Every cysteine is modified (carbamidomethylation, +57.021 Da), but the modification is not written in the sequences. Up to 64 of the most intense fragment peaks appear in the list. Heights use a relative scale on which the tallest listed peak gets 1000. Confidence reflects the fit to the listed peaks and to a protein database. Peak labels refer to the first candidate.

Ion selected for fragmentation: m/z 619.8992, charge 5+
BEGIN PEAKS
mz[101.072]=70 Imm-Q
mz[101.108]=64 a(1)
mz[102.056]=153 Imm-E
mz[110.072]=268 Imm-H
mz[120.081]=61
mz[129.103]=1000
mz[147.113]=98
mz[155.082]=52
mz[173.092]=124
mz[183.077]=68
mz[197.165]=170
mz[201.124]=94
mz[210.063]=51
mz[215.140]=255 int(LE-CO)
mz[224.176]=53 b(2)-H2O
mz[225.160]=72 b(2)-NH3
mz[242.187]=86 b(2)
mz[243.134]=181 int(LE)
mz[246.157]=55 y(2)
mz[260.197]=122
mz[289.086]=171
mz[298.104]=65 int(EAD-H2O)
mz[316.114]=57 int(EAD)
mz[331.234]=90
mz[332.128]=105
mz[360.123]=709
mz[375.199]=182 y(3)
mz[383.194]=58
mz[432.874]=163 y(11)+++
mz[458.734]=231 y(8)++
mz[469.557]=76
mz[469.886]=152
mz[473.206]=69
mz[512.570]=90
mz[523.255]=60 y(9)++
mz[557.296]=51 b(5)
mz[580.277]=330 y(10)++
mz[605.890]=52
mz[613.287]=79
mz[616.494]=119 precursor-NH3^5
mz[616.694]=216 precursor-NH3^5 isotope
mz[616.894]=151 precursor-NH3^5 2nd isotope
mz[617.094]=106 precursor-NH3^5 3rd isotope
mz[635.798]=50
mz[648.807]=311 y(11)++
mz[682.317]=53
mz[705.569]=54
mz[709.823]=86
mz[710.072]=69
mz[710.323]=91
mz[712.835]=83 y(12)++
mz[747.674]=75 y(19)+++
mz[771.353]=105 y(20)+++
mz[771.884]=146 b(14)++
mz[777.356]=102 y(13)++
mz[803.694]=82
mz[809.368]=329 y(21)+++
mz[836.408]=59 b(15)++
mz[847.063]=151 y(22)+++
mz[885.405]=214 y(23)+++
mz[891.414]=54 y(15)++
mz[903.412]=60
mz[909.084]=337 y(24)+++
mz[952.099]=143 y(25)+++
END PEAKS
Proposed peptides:
1. KLEADINAMRGDLDEQHNEARNAEERA | 0.99
Modifications: none | Formula: C124H203N43O48S | Theoretical neutral mass: 3094.4486 Da | Error: +3.5 ppm | Intensity explained: 56% | Bonds covered: 16 of 26 | Observed mass: 3094.460 Da | Stretches of unproven order: K1-L2, M9-D12, L13-D14, A20-E24, R26-A27

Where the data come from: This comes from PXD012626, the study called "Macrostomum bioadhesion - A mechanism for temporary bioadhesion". The sample was obtained from Macrostomum lignano. Digestion protease: Lys-N. For these measurements the instrument was Q Exactive and fragmentation was done by HCD.